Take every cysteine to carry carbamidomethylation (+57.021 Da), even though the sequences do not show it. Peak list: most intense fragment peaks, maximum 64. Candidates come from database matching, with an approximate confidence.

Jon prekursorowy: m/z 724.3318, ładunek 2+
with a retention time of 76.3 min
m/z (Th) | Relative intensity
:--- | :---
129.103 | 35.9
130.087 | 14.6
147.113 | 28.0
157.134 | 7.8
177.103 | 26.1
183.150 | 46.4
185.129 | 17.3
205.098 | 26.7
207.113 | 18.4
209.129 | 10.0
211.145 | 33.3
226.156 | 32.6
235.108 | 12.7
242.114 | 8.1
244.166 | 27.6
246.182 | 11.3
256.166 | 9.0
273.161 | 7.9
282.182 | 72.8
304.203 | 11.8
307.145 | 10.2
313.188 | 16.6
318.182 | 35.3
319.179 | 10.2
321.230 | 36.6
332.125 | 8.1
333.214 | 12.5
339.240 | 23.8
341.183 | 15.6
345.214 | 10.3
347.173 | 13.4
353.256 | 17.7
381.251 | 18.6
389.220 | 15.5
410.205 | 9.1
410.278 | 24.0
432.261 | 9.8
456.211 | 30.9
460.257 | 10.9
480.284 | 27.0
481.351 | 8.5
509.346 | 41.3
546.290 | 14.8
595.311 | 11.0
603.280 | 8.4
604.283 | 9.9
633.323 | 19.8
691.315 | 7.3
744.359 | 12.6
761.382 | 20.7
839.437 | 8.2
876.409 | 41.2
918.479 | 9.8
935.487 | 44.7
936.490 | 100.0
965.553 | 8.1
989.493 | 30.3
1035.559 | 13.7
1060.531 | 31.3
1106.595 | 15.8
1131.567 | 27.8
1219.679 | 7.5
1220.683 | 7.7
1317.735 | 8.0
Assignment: SFSLNSNIYDCK (confidence 90%)
Elemental formula: C62H94N16O22S
Cleavages seen: 3 of 11
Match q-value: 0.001
From protein: Threonine/alanine tRNA ligase second additional domain protein (HMPREF0397_2077, D5RFU2)
Taxon: Fusobacterium nucleatum
Marked peaks: 147.113 (y(1)) | 307.145 (y(2)) | 235.108 (b(2)) | 129.103 (y(1)-H2O) | 130.087 (y(1)-NH3) | 207.113 (a(2))

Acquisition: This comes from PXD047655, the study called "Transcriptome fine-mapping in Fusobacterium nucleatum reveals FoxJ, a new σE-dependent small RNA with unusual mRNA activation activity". The sample originates from Fusobacterium nucleatum subsp. nucleatum ATCC 23726. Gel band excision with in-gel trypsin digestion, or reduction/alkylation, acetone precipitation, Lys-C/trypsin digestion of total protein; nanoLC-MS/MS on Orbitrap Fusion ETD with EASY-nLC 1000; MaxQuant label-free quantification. The sample: strain: ATCC 23726; material: cells; genome: NZ_CP028109.1. Proteolysis: trypsin. Measured on Orbitrap Fusion (HCD).